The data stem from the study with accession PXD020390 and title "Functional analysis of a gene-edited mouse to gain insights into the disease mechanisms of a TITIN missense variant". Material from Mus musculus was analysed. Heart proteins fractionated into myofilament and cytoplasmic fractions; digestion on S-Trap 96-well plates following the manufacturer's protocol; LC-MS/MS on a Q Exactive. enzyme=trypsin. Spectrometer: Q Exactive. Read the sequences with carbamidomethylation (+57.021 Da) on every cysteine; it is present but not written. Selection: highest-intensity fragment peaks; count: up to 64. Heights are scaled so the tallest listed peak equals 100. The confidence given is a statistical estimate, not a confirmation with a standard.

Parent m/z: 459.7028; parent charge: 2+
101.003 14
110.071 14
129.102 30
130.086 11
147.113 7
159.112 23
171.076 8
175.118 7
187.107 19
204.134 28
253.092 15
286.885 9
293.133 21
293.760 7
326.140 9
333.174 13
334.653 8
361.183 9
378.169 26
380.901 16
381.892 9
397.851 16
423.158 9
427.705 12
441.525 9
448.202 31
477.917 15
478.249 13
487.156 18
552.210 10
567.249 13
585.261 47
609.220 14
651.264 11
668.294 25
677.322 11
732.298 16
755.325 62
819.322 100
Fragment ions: 147.113 (y1 +K) | 204.134 (y2 +G) | 333.174 (y3 +E) | 448.202 (y4 +D) | 585.261 (y5 +H) | 293.133 (y5²⁺) | 732.298 (y6 +M[Oxidation]) | 819.322 (y7 +S) | 187.107 (b2 +VS) | 129.102 (y1-H2O) | 130.086 (y1-NH3) | 567.249 (y5-H2O) | 668.294 (y6-CH4SO) | 755.325 (y7-CH4SO) | 159.112 (a2) | 427.705 (parent-CH4SO²⁺) | 253.092 (int. HD) | 487.156 (int. SM[Oxidation]HD) | 110.071 (imm(H))
Candidates, best first:
* VSM[Oxidation]HDEGK 99%
Modifications: oxidation on M3
Molecular formula: C36H59N11O15S
Intensity explained: 69%
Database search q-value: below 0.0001
Protein: Titin (Ttn, A2ASS6)
Residues whose order the peaks leave open: none